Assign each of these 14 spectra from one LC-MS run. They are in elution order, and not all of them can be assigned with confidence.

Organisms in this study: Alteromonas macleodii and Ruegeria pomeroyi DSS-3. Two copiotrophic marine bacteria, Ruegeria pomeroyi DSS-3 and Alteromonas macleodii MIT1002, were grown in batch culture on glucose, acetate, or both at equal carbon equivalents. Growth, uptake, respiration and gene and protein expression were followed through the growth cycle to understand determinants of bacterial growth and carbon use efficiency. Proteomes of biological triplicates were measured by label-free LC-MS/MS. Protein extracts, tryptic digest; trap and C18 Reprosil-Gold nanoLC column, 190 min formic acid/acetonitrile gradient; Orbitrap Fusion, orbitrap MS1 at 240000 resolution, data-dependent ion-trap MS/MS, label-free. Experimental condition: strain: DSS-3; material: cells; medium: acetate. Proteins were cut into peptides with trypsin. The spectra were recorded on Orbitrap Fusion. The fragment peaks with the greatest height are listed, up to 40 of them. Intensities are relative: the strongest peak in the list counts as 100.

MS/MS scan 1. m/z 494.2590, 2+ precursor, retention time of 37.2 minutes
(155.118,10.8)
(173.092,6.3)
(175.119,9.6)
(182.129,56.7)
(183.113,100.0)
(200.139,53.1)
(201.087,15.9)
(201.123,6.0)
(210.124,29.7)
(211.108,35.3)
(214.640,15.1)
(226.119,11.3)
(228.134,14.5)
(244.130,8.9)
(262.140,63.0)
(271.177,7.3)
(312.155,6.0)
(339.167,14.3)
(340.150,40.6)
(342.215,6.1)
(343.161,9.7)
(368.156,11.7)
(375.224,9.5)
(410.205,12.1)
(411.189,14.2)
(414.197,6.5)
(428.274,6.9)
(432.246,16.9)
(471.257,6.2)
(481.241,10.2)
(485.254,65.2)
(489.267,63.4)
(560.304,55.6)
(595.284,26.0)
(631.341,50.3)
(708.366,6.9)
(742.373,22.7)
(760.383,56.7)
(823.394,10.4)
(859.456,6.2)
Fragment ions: 173.092 = int. EA-28; 200.139 = a2; 201.087 = int. EA; 210.124 = b2-18; 211.108 = b2-17; 228.134 = b2; 244.130 = y2-18; 262.140 = y2; 339.167 = b3-18; 340.150 = b3-17; 343.161 = int. GGID; 375.224 = y3; 410.205 = b4-18; 411.189 = b4-17; 432.246 = y4; 471.257 = y5-18; 481.241 = b5-18; 485.254 = parent-18^2; 489.267 = y5; 560.304 = y6; 595.284 = b7-18; 631.341 = y7; 708.366 = b8-18; 742.373 = y8-18; 760.383 = y8; 823.394 = b9-18; 859.456 = y9
Call: QVEAAGGIDK, confident

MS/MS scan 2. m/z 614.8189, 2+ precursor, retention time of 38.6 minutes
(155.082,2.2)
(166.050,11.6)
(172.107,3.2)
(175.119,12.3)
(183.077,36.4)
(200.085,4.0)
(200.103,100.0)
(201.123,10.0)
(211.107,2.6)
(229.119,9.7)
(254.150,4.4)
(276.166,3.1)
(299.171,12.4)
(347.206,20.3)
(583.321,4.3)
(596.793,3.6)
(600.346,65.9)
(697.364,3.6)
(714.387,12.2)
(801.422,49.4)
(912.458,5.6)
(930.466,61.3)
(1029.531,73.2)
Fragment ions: 155.082 = int. PG; 172.107 = a2; 175.119 = y1; 183.077 = b2-17; 200.103 = b2; 201.123 = int. VE-28; 211.107 = int. VE-18; 229.119 = int. VE; 254.150 = int. PGV; 276.166 = y2; 299.171 = b3; 347.206 = y3; 583.321 = y6-17; 600.346 = y6; 697.364 = y7-17; 714.387 = y7; 801.422 = y8; 912.458 = y9-18; 930.466 = y9; 1029.531 = y10
Call: AQVESNPGVATR, confident

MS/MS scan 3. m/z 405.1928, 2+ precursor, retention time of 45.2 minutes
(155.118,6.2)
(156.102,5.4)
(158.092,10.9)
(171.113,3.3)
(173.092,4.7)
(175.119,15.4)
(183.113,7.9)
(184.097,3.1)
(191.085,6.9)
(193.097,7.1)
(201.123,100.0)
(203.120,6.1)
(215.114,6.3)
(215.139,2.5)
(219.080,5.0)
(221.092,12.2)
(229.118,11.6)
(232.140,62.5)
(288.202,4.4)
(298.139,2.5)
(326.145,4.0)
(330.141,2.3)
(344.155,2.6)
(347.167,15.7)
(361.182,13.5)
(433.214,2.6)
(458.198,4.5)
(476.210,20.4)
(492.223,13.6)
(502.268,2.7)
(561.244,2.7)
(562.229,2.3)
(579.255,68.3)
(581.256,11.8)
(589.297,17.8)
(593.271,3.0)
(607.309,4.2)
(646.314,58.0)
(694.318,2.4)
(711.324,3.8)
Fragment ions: 158.092 = y1-17; 171.113 = int. GL; 175.119 = y1; 193.097 = a2; 215.114 = y2-17; 221.092 = b2; 232.140 = y2; 330.141 = y3-17; 347.167 = y3; 458.198 = y4-18; 476.210 = y4; 589.297 = y5; 646.314 = y6
Call: YGLEDGR, confident

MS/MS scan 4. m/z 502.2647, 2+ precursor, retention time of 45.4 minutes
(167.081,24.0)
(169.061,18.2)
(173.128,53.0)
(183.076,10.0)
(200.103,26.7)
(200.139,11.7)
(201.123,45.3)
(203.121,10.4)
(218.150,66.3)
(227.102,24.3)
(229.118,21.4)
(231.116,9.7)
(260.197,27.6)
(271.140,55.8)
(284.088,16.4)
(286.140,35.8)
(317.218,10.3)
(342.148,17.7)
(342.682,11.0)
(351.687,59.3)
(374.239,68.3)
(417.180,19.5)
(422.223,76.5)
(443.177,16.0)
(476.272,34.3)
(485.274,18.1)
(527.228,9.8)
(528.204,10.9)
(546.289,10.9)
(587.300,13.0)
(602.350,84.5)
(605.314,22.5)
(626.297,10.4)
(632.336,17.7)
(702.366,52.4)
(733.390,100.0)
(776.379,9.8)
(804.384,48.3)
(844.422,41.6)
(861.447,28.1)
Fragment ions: 200.103 = int. AQ; 200.139 = y2-18; 201.123 = y2-17; 203.121 = int. MV-28; 218.150 = y2; 229.118 = int. VE; 231.116 = int. MV; 271.140 = b3; 286.140 = int. VEG; 317.218 = y3; 374.239 = y4; 417.180 = int. MVEG; 422.223 = y8-18^2; 485.274 = y5-18; 602.350 = y6; 733.390 = y7; 844.422 = y8-17; 861.447 = y8
Call: AAQMVEGVAK, confident

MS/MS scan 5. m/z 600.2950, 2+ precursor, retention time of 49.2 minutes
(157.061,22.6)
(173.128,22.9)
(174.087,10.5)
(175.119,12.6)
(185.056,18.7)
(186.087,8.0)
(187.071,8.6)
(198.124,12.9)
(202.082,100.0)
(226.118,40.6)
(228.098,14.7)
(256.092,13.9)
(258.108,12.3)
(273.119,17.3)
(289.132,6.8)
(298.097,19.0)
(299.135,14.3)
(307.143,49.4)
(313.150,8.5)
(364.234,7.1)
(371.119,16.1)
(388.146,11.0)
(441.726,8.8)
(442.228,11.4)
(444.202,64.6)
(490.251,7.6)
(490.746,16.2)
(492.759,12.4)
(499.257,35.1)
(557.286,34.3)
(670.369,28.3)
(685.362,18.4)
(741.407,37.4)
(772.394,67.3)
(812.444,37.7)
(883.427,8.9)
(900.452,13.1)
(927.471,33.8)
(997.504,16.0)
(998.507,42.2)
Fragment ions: 174.087 = a2; 185.056 = b2-17; 186.087 = int. NA; 187.071 = int. AD; 202.082 = b2; 256.092 = b3-17; 258.108 = int. ADA; 273.119 = b3; 289.132 = y2-18; 298.097 = int. HC[Carbamidomethyl]; 307.143 = y2; 364.234 = int. LLH; 371.119 = b4-17; 388.146 = b4; 444.202 = y3; 557.286 = y4; 670.369 = y5; 741.407 = y6; 812.444 = y7; 927.471 = y8; 998.507 = y9
Call: SNADAALLHC[Carbamidomethyl]K, confident
Looks chimeric with: SIPQSGGGPIER, charge 2, m/z 599.31; its peaks: 175.119 = y1; 685.362 = y7; 772.394 = y8; 900.452 = y9; 997.504 = y10

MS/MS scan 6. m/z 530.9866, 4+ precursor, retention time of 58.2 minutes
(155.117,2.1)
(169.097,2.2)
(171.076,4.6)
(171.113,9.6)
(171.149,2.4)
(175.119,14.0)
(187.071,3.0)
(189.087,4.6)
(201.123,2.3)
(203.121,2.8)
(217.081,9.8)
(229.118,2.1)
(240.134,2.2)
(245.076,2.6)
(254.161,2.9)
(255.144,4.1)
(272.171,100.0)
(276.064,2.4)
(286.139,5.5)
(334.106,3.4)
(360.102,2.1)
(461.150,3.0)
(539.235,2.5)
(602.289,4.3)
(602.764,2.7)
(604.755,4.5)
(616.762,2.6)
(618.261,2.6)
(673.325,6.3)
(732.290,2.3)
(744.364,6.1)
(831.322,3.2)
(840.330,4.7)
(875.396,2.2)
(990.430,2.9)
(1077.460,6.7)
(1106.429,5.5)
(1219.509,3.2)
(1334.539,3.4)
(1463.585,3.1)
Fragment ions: 171.113 = b2; 175.119 = y1; 189.087 = int. TD-28; 201.123 = int. VT; 217.081 = int. TD; 229.118 = int. DL; 245.076 = int. DE; 254.161 = y2-18; 255.144 = y2-17; 272.171 = y2; 276.064 = int. C[Carbamidomethyl]D; 360.102 = int. DED; 461.150 = int. TDED; 618.261 = y5
Call: AVTDEDLSDRYHTAC[Carbamidomethyl]DPR, tentative

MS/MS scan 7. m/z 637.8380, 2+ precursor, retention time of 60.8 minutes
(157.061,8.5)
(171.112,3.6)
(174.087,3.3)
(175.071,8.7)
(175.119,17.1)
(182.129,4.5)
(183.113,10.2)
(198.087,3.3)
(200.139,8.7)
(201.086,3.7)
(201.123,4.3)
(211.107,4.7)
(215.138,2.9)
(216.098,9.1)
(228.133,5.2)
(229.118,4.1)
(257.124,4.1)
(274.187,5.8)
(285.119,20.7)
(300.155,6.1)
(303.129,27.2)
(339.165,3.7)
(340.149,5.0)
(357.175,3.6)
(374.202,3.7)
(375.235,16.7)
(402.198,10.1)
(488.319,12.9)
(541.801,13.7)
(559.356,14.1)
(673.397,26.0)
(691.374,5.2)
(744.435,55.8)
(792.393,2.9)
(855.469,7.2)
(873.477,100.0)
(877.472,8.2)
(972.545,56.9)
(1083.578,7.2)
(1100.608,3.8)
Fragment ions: 157.061 = b2-18; 175.071 = b2; 175.119 = y1; 183.113 = int. TV-18; 198.087 = int. SQ-18; 200.139 = int. QV-28; 201.086 = int. EA; 201.123 = int. TV; 211.107 = int. VE-18; 215.138 = int. LT; 216.098 = int. SQ; 228.133 = int. QV; 229.118 = int. VE; 257.124 = int. ANA; 274.187 = y2; 285.119 = b3-18; 300.155 = int. VEA; 303.129 = b3; 339.165 = int. QVE-18; 357.175 = int. QVE; 374.202 = a4; 375.235 = y3; 402.198 = b4; 488.319 = y4; 541.801 = y10-18^2; 559.356 = y5; 673.397 = y6; 744.435 = y7; 855.469 = y8-18; 873.477 = y8; 972.545 = y9; 1083.578 = y10-17; 1100.608 = y10
Call: SSQVEANALTVR, confident

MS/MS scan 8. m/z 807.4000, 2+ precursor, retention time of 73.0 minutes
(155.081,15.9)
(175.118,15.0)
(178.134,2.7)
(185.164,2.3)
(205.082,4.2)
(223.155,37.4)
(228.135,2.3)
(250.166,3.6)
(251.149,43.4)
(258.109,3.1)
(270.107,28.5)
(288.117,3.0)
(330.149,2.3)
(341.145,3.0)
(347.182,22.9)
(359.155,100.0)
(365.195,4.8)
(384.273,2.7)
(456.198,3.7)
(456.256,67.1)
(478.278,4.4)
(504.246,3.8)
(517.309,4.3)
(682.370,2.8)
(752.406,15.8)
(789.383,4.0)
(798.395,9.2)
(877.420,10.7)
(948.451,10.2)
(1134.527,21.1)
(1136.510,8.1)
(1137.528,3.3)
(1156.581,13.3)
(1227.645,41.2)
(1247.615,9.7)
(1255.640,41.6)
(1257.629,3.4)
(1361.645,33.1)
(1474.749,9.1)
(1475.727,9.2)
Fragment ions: 155.081 = int. PG; 205.082 = y2; 270.107 = int. DPG; 341.145 = y4-18; 359.155 = y4; 456.256 = b4; 504.246 = int. PSYGV; 752.406 = b8; 798.395 = parent-18^2; 1156.581 = b12; 1227.645 = a13; 1255.640 = b13
Call: RALDPGAAPSYGVPGDA, fairly confident
Looks chimeric with: HLNLGEAAC[Carbamidomethyl]EAAVTR, charge 2, m/z 806.40; its peaks: 175.118 = y1; 251.149 = b2; 365.195 = b3; 478.278 = b4; 517.309 = y5; 877.420 = y8; 948.451 = y9; 1134.527 = y11; 1361.645 = y13

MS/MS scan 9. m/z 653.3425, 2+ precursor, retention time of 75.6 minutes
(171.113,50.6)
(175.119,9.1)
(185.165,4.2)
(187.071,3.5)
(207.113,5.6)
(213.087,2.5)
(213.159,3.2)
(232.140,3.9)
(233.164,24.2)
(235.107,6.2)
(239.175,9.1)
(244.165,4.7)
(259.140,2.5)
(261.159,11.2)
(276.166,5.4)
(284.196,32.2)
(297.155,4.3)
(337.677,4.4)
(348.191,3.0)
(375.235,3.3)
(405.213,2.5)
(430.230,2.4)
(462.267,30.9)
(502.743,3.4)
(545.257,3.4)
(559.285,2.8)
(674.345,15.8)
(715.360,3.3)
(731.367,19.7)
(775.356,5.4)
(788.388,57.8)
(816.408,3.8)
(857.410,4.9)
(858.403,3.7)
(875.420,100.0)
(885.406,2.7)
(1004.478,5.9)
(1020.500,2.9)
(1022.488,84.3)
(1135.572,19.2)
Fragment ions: 171.113 = b2; 175.119 = y1; 185.165 = int. VI-28; 207.113 = int. FS-28; 213.087 = int. PD; 213.159 = int. VI; 233.164 = int. IF-28; 235.107 = int. FS; 259.140 = y2-17; 261.159 = int. IF; 276.166 = y2; 284.196 = b3; 337.677 = y6^2; 348.191 = int. IFS; 375.235 = y3; 405.213 = int. IFSG; 462.267 = y4; 502.743 = y10-18^2; 559.285 = y5-18; 674.345 = y6; 731.367 = y7; 788.388 = y8; 857.410 = y9-18; 875.420 = y9; 1004.478 = y10-18; 1022.488 = y10; 1135.572 = y11
Call: AVIFSGGPDSVTR, confident

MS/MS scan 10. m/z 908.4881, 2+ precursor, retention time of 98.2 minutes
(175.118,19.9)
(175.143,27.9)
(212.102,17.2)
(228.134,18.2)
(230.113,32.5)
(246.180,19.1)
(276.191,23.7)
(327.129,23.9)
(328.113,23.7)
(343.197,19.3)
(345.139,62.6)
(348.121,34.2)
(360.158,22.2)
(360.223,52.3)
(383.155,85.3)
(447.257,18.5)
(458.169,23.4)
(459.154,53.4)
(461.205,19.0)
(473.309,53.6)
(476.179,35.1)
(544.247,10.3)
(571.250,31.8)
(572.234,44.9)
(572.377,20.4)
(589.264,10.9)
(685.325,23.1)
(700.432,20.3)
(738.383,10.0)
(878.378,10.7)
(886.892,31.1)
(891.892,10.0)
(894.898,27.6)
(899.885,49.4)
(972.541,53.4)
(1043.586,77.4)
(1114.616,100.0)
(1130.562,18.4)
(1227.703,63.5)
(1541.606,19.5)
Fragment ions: 212.102 = b2-18; 228.134 = int. IN; 230.113 = b2; 246.180 = y2; 327.129 = b3-18; 328.113 = b3-17; 343.197 = y3-17; 345.139 = b3; 348.121 = int. TDM; 360.158 = int. DML; 360.223 = y3; 458.169 = b4-18; 459.154 = b4-17; 461.205 = int. TDML; 473.309 = y4; 476.179 = b4; 571.250 = b5-18; 572.234 = b5-17; 572.377 = y5; 589.264 = b5; 685.325 = b6-17; 700.432 = y7; 972.541 = y10; 1043.586 = y11; 1114.616 = y12; 1227.703 = y13
Call: QTDMLLAAGNTGAVINVK, confident

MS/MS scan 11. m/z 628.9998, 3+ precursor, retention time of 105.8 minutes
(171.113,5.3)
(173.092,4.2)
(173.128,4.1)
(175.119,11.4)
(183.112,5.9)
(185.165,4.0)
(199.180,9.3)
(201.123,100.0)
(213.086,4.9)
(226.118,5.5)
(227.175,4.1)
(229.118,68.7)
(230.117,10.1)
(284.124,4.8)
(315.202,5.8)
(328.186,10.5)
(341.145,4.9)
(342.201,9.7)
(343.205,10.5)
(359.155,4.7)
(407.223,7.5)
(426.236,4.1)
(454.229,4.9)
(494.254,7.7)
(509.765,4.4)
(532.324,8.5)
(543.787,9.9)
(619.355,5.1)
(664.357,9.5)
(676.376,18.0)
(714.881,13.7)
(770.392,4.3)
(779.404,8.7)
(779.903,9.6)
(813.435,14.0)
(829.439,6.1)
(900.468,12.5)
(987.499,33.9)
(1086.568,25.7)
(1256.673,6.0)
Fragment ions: 171.113 = int. GI; 173.092 = int. TA; 175.119 = y1; 201.123 = a2; 229.118 = b2; 328.186 = b3; 342.201 = int. LVE; 359.155 = int. ETAG; 407.223 = y7^2; 494.254 = y9^2; 532.324 = y4; 543.787 = y10^2; 619.355 = y5; 664.357 = y13^2; 676.376 = y6; 714.881 = y14^2; 770.392 = y15-18^2; 779.404 = y15^2; 779.903 = y15^2 iso1; 813.435 = y7; 900.468 = y8; 987.499 = y9; 1086.568 = y10; 1256.673 = y12
Call: DLVETAGIVSSHGSPLFR, confident

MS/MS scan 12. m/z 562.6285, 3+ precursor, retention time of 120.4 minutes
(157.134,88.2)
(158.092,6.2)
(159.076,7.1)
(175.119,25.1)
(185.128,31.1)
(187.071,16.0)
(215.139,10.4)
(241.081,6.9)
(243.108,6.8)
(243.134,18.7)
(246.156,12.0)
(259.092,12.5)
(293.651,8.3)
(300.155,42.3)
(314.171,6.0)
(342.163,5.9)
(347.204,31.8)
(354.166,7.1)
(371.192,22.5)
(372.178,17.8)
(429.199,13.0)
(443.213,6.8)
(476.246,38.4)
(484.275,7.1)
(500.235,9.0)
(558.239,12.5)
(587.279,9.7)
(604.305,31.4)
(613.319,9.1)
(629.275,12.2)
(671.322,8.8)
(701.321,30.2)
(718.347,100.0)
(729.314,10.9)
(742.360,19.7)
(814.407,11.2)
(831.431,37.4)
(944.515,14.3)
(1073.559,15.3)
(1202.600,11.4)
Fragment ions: 157.134 = a2; 158.092 = y1-17; 159.076 = int. DA-28; 175.119 = y1; 185.128 = b2; 187.071 = int. DA; 215.139 = int. LE-28; 241.081 = int. EE-18; 243.108 = int. NQ; 243.134 = int. LE; 246.156 = y2; 259.092 = int. EE; 293.651 = y5-18^2; 300.155 = b3; 314.171 = int. ALE; 347.204 = y3; 354.166 = int. LEE-18; 371.192 = b4; 372.178 = int. LEE; 429.199 = int. DALE; 443.213 = int. ALEE; 476.246 = y4; 484.275 = b5; 587.279 = y5-17; 604.305 = y5; 613.319 = b6; 701.321 = y6-17; 718.347 = y6; 742.360 = b7; 814.407 = y7-17; 831.431 = y7; 944.515 = y8; 1073.559 = y9; 1202.600 = y10
Call: AIDALEELINQETAR, confident

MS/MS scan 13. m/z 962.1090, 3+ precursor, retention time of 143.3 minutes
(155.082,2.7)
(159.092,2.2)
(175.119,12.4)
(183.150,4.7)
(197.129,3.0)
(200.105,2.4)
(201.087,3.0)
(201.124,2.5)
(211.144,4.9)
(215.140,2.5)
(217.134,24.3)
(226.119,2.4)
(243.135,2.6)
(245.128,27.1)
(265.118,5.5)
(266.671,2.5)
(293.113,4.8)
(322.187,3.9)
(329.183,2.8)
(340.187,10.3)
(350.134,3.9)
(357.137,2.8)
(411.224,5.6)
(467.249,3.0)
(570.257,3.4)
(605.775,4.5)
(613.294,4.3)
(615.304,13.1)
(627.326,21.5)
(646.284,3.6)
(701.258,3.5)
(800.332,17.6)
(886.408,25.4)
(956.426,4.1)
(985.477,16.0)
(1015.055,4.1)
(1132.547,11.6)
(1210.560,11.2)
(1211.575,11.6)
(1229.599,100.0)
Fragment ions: 175.119 = y1; 183.150 = int. PL-28; 197.129 = int. VP; 201.087 = int. EA; 211.144 = int. PL; 215.140 = int. LE-28; 217.134 = int. PF-28; 243.135 = int. LE; 245.128 = int. PF; 265.118 = a2; 293.113 = b2; 322.187 = y2; 340.187 = int. PLE; 350.134 = b3; 411.224 = int. PLEA; 615.304 = y11^2; 627.326 = y5; 701.258 = b6; 800.332 = b7; 886.408 = y8; 985.477 = y9; 1132.547 = y10; 1210.560 = b11; 1211.575 = y11-18; 1229.599 = y11
Call: YEGYGMVPLEAMASGVPFVGSDTGFFR, fairly confident

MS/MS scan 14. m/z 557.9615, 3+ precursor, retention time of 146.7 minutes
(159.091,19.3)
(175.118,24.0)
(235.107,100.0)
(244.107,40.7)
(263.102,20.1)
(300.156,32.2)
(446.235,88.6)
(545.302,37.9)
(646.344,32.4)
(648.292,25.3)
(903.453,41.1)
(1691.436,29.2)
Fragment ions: 159.091 = imm(W); 175.118 = y1; 244.107 = int. GW; 300.156 = b3; 446.235 = y4; 545.302 = y5; 646.344 = y6; 903.453 = y8
Call: ADLIGWIEQTVEAAR, fairly confident